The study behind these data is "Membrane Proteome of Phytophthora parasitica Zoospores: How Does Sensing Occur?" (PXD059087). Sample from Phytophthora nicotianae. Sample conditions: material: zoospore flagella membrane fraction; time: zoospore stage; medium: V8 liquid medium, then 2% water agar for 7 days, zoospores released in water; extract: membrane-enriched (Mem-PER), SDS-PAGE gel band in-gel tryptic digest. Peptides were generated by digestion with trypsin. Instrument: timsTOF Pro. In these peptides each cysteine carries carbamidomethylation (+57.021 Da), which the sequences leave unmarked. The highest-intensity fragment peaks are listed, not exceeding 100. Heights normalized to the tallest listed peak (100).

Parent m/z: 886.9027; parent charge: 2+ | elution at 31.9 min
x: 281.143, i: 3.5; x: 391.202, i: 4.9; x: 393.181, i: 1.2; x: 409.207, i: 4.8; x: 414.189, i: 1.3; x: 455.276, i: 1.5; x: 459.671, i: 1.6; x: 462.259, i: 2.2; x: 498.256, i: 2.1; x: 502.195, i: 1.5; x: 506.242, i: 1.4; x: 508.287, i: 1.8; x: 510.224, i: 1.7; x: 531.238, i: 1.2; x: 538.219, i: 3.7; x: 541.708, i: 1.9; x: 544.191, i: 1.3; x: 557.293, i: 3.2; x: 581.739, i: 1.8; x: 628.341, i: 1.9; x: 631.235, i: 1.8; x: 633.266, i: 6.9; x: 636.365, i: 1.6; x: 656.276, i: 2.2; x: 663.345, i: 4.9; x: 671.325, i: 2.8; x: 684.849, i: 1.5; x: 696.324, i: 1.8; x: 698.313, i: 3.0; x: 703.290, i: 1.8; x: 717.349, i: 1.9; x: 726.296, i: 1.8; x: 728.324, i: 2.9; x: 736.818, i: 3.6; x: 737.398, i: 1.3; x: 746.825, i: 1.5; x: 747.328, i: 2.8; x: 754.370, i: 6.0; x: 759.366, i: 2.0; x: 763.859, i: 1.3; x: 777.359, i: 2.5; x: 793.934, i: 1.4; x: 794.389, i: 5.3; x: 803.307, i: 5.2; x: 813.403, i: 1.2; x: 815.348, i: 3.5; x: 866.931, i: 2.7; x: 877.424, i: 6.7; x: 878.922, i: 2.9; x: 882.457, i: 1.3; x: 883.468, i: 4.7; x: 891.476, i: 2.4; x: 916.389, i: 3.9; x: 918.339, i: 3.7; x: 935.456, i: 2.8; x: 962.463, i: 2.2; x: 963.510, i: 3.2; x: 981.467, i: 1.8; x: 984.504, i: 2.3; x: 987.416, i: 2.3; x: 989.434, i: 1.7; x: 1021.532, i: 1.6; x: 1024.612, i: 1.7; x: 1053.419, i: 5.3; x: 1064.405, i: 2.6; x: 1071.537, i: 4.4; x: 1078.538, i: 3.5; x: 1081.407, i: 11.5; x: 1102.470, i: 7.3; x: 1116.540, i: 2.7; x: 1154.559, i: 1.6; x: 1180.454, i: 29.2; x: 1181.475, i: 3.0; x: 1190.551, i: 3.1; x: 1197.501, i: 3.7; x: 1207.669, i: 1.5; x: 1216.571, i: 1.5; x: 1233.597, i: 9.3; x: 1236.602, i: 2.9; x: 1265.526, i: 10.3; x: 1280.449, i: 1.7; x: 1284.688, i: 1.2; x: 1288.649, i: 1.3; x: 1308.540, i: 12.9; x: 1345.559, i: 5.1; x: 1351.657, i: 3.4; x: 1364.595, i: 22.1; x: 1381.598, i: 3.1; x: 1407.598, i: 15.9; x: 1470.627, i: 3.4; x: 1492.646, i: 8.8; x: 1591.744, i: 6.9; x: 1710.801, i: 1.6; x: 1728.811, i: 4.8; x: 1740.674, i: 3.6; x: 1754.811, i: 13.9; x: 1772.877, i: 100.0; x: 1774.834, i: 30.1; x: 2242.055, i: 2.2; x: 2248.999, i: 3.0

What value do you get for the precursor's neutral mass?
Result 1771.791 Da; calc: (m/z − 1.00728) × 2.

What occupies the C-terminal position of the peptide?
It is tyrosine (Y).

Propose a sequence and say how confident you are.
1. AIPESDDSTADYVQVY 99%

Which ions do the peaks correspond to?
| m/z | ion |
|---|---|
| 391.202 | y3-H2O |
| 409.207 | y3 |
| 498.256 | b5 |
| 508.287 | y4 |
| 728.324 | b7 |
| 815.348 | b8 |
| 916.389 | b9 |
| 987.416 | b10 |
| 1102.470 | b11 |
| 1265.526 | b12 |
| 1345.559 | y12-NH3 |
| 1364.595 | b13 |
| 1492.646 | b14 |
| 1591.744 | b15 |

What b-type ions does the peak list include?
b5, b7, b8, b9, b10, b11, b12, b13, b14 and b15.

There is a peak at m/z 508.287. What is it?
m/z 508.287, ion y4, the last 4 residues (VQVY), charge 1+.

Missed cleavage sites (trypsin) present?
There are none.